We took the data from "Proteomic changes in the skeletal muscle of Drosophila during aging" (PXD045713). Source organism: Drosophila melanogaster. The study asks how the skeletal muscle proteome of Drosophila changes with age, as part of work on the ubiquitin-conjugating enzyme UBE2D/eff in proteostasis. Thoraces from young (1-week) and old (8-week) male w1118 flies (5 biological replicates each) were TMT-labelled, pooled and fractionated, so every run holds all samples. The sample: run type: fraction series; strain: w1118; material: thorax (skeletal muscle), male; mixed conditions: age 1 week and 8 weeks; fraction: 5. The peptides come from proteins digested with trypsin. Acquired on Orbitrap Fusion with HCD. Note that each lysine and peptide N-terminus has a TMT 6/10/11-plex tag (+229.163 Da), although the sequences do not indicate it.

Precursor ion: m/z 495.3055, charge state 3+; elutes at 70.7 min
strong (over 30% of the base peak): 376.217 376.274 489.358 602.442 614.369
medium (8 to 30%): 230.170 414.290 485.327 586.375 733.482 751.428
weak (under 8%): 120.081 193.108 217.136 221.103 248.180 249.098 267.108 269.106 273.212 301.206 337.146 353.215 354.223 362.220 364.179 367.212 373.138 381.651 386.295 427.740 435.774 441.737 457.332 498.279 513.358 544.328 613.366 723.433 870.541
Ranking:
#1 ALAEHMLLK (99%)
Chemical formula: C62[13C]8H120N14[15N]2O16S | Precursor error: -3.5 ppm | Source protein: Putative fatty acyl-CoA reductase CG5065 (CG5065, A1ZAI5) | Location: 324-332 | Observed mass: 1482.895 Da
Peak assignments:
- 614.369: b4
- 376.217: b5 2+
- 489.358: y2
- 602.442: y3
- 376.274: y1
- 485.327: b3
- 733.482: y4
- 230.170: whole tag
- 586.375: a4
- 414.290: b2
- 751.428: b5
- 301.206: b1
- 441.737: b6 2+
- 723.433: a5
- 457.332: a3
- 269.106: HM internal
- 386.295: a2
- 267.108: EH internal
- 367.212: b5-H2O 2+
- 273.212: a1
- 249.098: EH-H2O internal
- 435.774: y5 2+
- 498.279: b7 2+
- 870.541: y5